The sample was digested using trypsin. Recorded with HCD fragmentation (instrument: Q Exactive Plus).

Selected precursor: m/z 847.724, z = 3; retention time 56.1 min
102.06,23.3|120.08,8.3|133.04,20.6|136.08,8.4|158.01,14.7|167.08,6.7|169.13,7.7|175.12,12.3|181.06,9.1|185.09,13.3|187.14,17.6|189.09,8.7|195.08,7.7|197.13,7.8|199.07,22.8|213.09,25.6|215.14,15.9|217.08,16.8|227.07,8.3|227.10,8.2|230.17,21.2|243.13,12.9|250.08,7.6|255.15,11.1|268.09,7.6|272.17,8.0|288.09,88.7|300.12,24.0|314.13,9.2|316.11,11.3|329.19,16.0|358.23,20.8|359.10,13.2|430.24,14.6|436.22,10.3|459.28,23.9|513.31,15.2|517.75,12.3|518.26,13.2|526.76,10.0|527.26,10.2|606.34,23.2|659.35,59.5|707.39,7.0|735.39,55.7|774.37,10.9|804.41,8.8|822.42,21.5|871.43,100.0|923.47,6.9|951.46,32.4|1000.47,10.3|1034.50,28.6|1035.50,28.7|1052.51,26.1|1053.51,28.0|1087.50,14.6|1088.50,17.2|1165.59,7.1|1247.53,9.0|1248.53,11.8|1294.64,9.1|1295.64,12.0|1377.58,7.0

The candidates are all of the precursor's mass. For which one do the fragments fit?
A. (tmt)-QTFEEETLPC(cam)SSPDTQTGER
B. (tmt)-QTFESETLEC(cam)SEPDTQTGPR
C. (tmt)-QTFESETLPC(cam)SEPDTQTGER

Option B, (tmt)-QTFESETLEC(cam)SEPDTQTGPR. Totals of matched b and y ions: 5 for A, 20 for B and 9 for C.

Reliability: 99%
Ion assignments: 102.06 imm(E), 120.08 imm(F), 133.04 imm(C(cam)), 175.12 y1, 185.09 internal-PD-CO, 187.14 internal-TL-CO, 189.09 internal-ES-CO, 197.13 internal-TL-H2O, 199.07 internal-ES-H2O, 213.09 internal-PD, 215.14 internal-TL, 217.08 internal-ES, 227.10 internal-EP, 230.17 intact tag, 243.13 internal-LE, 255.15 y2-NH3, 272.17 y2, 314.13 internal-SEP, 329.19 y3, 358.23 b1, 430.24 y4, 436.22 y8^2, 459.28 b2, 606.34 b3, 659.35 y6, 707.39 a4, 735.39 b4, 774.37 y7, 804.41 b5-H2O, 822.42 b5, 871.43 y8, 923.47 a6, 951.46 b6, 1000.47 y9, 1034.50 b7-H2O, 1035.50 b7-H2O M+1, 1052.51 b7, 1053.51 b7 M+1, 1087.50 y10, 1088.50 y10 M+1, 1165.59 b8, 1247.53 y11, 1248.53 y11 M+1, 1294.64 b9, 1295.64 b9 M+1